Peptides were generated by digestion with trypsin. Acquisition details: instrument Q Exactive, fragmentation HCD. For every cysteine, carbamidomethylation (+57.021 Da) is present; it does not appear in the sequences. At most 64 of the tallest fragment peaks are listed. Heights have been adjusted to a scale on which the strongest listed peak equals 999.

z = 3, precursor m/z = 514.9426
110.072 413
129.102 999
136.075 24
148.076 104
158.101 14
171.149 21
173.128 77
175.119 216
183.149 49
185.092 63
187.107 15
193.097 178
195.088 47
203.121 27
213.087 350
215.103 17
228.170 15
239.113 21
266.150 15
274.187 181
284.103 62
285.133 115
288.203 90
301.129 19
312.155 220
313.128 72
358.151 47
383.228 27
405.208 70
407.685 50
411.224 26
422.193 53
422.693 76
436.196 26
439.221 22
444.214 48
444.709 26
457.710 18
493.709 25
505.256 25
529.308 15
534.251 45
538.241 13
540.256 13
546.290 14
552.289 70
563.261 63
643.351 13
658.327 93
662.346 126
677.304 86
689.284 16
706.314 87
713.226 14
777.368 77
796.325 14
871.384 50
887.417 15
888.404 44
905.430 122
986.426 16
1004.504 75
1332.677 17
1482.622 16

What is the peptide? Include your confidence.
VKPDVVQDKETER
Assignment confidence: confident, 99%
Other candidates: none close

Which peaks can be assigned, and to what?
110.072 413 ?
129.102 999 ?
136.075 24 ?
148.076 104 ?
158.101 14 ?
171.149 21 ?
173.128 77 ?
175.119 216 y(1)
183.149 49 ?
185.092 63 ?
187.107 15 ?
193.097 178 ?
195.088 47 ?
203.121 27 ?
213.087 350 ?
215.103 17 ?
228.170 15 b(2)
239.113 21 ?
266.150 15 ?
274.187 181 ?
284.103 62 ?
285.133 115 ?
288.203 90 ?
301.129 19 ?
312.155 220 int PDV
313.128 72 ?
358.151 47 ?
383.228 27 ?
405.208 70 y(3)
407.685 50 ?
411.224 26 int PDVV
422.193 53 ?
422.693 76 ?
436.196 26 ?
439.221 22 y(11) 3+
444.214 48 y(7)-H2O 2+
444.709 26 y(7)-NH3 2+
457.710 18 ?
493.709 25 ?
505.256 25 ?
529.308 15 ?
534.251 45 y(4)
538.241 13 ?
540.256 13 ?
546.290 14 ?
552.289 70 y(9) 2+
563.261 63 ?
643.351 13 ?
658.327 93 y(11) 2+
662.346 126 y(5)
677.304 86 ?
689.284 16 ?
706.314 87 ?
713.226 14 ?
777.368 77 y(6)
796.325 14 ?
871.384 50 ?
887.417 15 y(7)-H2O
888.404 44 y(7)-NH3
905.430 122 y(7)
986.426 16 ?
1004.504 75 y(8)
1332.677 17 ?
1482.622 16 ?